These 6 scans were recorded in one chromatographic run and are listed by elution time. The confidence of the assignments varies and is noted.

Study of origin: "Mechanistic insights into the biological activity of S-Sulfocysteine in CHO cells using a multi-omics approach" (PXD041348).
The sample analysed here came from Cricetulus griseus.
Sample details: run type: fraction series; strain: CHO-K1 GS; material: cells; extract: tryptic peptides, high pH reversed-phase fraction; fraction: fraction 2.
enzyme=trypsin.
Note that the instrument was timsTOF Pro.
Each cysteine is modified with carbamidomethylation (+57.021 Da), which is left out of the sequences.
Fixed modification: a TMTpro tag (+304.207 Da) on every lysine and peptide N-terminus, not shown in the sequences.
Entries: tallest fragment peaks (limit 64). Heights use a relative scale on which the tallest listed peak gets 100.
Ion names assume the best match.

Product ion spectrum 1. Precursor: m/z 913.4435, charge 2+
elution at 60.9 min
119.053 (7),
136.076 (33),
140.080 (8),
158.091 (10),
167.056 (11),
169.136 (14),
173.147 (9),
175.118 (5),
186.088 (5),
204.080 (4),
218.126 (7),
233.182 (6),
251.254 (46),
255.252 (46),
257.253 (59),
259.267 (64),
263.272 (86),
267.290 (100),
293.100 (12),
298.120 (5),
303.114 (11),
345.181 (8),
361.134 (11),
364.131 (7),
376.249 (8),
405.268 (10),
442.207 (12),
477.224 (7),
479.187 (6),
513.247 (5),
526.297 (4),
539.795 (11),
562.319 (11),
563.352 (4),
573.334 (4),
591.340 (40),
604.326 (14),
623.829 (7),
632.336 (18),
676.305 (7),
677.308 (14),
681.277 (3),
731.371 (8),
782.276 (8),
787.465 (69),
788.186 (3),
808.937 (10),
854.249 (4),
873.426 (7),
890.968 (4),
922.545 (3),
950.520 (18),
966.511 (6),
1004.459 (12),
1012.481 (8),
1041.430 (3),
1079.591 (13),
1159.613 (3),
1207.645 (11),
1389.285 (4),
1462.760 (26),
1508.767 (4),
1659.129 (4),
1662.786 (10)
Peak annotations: y3 (364.131); b1 (376.249); b3 (591.340); b5 (787.465); b6 (950.520); b11 (1462.760); y2-H2O (186.088); b3-H2O (573.334); a3 (563.352); internal-ACA (303.114); internal-QQGQ (442.207); imm. Y (136.076)
Sequence: ASQPVYQQGQACAN
How sure: leaning, 65%

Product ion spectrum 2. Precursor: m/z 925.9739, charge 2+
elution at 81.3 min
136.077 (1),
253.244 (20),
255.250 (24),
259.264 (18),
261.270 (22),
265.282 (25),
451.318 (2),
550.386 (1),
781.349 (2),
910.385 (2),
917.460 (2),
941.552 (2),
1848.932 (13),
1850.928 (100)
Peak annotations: y1 (451.318); y2 (550.386); b4 (781.349); b5 (910.385); precursor (1850.928); imm. Y (136.077)
Sequence: SNCDEPMYVK
How sure: fairly confident, 90%
Calculated monoisotopic mass: 1849.9200 Da
Intensity explained: 46%
Cleavage: one end was not made by the enzyme
Order not fixed by the main ion series: S1-D4, P6-Y8

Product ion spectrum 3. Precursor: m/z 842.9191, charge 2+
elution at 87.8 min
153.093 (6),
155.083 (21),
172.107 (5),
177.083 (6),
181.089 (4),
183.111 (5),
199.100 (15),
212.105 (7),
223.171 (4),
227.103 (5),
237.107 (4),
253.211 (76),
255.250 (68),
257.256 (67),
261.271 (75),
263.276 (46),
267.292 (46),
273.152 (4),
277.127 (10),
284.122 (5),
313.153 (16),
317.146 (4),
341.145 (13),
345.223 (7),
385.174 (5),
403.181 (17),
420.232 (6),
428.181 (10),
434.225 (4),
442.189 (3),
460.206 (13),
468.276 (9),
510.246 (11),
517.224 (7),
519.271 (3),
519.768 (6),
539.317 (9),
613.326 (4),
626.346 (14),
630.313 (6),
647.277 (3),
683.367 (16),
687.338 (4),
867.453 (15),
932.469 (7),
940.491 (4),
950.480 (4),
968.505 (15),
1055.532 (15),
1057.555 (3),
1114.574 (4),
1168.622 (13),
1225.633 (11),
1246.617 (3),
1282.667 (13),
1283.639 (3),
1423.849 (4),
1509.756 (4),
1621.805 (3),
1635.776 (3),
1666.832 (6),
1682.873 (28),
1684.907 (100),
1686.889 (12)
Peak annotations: y4 (403.181); y5 (460.206); y6 (517.224); y7 (630.313); b1 (468.276); b2 (539.317); b3 (626.346); b4 (683.367); b6 (867.453); b7 (968.505); b8 (1055.532); b9 (1168.622); b10 (1225.633); b11 (1282.667); y4-H2O (385.174); y5-H2O (442.189); b7-H2O (950.480)
Sequence: YASGPSTSLGGPESA
How sure: confident, 99%
Calculated monoisotopic mass: 1683.8276 Da
Intensity explained: 20%
Cleavage: one end was not made by the enzyme
Order not fixed by the main ion series: P5-S6, P12-A15

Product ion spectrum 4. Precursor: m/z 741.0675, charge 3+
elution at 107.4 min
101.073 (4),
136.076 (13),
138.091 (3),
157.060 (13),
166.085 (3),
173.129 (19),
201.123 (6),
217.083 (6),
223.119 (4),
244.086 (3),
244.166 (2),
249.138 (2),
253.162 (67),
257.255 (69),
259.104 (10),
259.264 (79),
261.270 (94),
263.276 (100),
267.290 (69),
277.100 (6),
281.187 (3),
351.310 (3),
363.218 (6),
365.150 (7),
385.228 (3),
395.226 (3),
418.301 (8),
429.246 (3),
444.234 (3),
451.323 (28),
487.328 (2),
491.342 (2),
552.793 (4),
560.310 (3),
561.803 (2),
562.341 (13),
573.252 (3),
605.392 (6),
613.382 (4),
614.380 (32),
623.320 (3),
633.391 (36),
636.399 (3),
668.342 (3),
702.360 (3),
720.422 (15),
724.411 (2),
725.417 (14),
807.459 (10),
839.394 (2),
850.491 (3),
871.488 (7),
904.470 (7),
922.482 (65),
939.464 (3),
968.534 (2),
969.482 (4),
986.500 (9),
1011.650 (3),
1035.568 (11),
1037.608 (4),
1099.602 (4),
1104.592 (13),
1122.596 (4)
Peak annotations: y1 (451.323); y2 (614.380); y4 (871.488); y5 (986.500); y6 (1099.602); b1 (418.301); b4 (633.391); b5 (720.422); b6 (807.459); b7 (922.482); b8 (1035.568); b9 (1122.596); y3-NH3 (725.417); y3-NH3++ (363.218); y5-NH3 (969.482); b2-H2O (487.328); b7-H2O (904.470); b9-H2O (1104.592); a4 (605.392); imm. Y (136.076)
Sequence: ISGASSDISLDEQYK
How sure: confident, 99%
Calculated monoisotopic mass: 2220.1771 Da
Intensity explained: 31%
Cleavage: one end was not made by the enzyme
Order not fixed by the main ion series: S2-A4, E12-Q13

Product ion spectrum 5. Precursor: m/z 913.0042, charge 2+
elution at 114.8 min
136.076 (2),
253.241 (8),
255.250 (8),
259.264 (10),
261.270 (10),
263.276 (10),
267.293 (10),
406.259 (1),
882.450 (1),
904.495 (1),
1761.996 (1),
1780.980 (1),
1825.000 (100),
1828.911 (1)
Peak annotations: b1 (406.259); b5 (882.450); precursor-NH3++ (904.495); precursor (1825.000); imm. Y (136.076)
Sequence: TPYTDVNIVTIRE
How sure: tentative, 60%

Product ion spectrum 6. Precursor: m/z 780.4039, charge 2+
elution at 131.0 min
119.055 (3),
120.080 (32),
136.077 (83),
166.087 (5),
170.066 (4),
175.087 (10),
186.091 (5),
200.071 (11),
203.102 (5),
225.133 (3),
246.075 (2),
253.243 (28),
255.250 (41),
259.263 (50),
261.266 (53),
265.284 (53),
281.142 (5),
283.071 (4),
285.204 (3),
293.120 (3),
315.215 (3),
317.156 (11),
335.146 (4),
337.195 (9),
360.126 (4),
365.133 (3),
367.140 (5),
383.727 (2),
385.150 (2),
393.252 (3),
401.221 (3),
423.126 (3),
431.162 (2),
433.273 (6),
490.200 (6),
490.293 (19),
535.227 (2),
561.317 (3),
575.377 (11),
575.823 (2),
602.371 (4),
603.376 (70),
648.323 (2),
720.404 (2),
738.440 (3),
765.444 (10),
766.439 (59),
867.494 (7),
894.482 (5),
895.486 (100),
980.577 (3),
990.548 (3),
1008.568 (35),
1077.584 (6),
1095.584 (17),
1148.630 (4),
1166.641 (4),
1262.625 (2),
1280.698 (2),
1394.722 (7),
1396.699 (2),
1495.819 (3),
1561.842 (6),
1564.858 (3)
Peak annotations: y1 (166.087); b1 (433.273); b2 (490.293); b3 (603.376); b4 (766.439); b5 (895.486); b6 (1008.568); b7 (1095.584); b8 (1166.641); b9 (1280.698); b10 (1394.722); b6-H2O (990.548); b7-H2O (1077.584); b8-H2O (1148.630); a3 (575.377); a5 (867.494); a6 (980.577); imm. F (120.080); imm. Y (136.077)
Sequence: QGLYELSANNF
How sure: confident, 99%
Calculated monoisotopic mass: 1558.7952 Da
Intensity explained: 55%
Cleavage: one end was not made by the enzyme
Order not fixed by the main ion series: none